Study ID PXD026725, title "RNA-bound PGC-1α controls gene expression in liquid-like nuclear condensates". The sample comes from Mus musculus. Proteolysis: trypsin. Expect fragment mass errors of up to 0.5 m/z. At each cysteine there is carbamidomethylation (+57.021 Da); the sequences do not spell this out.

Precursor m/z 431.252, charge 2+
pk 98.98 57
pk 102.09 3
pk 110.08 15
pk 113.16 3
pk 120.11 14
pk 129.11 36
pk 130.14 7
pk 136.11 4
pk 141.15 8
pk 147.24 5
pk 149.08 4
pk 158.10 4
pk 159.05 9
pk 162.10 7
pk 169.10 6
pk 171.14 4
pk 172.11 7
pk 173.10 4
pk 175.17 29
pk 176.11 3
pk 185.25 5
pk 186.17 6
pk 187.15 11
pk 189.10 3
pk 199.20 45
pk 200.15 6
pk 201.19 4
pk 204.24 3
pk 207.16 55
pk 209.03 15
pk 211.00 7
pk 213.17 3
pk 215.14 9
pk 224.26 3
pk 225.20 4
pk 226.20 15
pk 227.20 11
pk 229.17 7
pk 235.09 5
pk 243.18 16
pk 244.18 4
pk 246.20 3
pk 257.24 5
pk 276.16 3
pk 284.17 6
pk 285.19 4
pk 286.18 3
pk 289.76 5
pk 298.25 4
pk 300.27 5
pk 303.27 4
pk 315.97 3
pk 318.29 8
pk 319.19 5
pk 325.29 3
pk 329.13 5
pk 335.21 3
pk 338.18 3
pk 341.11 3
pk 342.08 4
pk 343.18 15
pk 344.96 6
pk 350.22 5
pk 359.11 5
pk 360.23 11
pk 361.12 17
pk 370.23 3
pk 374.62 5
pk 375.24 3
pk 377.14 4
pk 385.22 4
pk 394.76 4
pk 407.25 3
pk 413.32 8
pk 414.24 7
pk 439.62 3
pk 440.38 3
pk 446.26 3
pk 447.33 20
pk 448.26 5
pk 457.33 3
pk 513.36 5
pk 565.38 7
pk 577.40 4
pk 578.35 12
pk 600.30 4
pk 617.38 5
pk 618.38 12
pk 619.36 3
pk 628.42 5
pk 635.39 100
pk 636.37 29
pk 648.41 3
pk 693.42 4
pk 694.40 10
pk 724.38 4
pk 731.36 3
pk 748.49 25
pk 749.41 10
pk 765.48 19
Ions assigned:
175.17 y1 +R
303.27 y2 +K
360.23 y3 +G
447.33 y4 +S
578.35 y5 +M
635.39 y6 +G
318.29 y6²⁺
748.49 y7 +L
227.20 b2 +LL
284.17 b3 +G
158.10 y1-NH3
343.18 y3-NH3
617.38 y6-H2O
618.38 y6-NH3
199.20 a2
448.26 y4 M+1
619.36 y6-NH3 M+1
636.37 y6 M+1
749.41 y7 M+1
Best candidate: LLGMSGKR (near certain, 99%)
Elemental formula: C36H68N12O10S
Calculated mass: 860.4902 Da
Explained intensity: 37%
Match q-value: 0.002
Protein: Nucleophosmin (Npm1, Q61937)
Protein positions: 135-142
Observed mass: 860.489 Da
Order not shown by the fragments: none